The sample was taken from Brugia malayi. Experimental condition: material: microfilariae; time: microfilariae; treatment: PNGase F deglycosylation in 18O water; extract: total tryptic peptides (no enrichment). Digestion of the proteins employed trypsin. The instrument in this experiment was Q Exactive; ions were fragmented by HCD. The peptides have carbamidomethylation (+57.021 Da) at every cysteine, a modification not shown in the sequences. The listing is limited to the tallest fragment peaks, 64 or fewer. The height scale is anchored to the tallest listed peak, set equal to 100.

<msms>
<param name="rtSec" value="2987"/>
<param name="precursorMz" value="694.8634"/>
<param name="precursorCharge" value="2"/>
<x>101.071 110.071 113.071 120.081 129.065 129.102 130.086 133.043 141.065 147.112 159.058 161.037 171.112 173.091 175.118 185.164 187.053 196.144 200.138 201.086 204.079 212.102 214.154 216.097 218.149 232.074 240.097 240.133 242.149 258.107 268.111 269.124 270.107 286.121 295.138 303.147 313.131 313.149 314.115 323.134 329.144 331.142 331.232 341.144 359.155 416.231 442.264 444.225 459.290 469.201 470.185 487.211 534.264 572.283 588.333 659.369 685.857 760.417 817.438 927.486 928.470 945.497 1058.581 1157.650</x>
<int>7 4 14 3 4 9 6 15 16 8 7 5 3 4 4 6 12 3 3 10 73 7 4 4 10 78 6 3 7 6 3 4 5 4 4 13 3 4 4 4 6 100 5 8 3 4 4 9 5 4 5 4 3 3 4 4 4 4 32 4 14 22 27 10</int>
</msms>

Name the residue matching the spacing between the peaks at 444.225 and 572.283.
The residue matching the gap of 128.058 is glutamine (Q), residue mass 128.059.

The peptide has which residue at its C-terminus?
Lysine (K).

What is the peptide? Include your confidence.
CAVIQGTAEQIAK
Assignment confidence: 99%
Not ruled out: -

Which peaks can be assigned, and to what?
147.112 = y1, 218.149 = y2, 331.232 = y3, 459.290 = y4, 588.333 = y5, 659.369 = y6, 760.417 = y7, 817.438 = y8, 945.497 = y9, 1058.581 = y10, 1157.650 = y11, 232.074 = b2, 331.142 = b3, 444.225 = b4, 572.283 = b5, 129.102 = y1-H2O, 130.086 = y1-NH3, 200.138 = y2-H2O, 442.264 = y4-NH3, 927.486 = y9-H2O, 928.470 = y9-NH3, 313.131 = b3-H2O, 133.043 = a1, 204.079 = a2, 303.147 = a3, 416.231 = a4, 685.857 = parent-H2O++, 171.112 = internal AV, 173.091 = internal TA, 201.086 = internal AE, 214.154 = internal IQ-CO, 240.097 = internal EQ-H2O, 242.149 = internal IQ, 258.107 = internal EQ, 329.144 = internal AEQ, 359.155 = internal GTAE, 101.071 = imm Q